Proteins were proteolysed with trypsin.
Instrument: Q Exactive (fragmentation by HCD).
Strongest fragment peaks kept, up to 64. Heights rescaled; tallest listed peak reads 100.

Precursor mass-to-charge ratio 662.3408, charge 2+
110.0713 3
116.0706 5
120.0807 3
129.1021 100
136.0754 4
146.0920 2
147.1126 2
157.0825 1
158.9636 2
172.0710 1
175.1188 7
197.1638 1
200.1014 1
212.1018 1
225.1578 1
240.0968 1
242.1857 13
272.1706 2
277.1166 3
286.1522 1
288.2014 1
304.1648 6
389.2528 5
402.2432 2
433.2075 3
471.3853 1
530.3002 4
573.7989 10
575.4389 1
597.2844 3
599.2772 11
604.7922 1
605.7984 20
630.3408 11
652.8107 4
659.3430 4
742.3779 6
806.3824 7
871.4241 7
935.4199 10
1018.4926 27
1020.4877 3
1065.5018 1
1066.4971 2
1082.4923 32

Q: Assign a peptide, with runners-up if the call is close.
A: IKFEM[Oxidation]EQNLR [near certain]

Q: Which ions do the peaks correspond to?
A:
1082.4923: y8
1018.4926: y8-CH4SO
605.7984: y9(2+)
242.1857: b2
630.3408: precursor-CH4SO(2+)
573.7989: y9-CH4SO(2+)
935.4199: y7
806.3824: y6
871.4241: y7-CH4SO
175.1188: y1
742.3779: y6-CH4SO
389.2528: b3
659.3430: y5
530.3002: y4
597.2844: y9-NH3(2+)
120.0807: imm F
402.2432: y3
288.2014: y2
225.1578: b2-NH3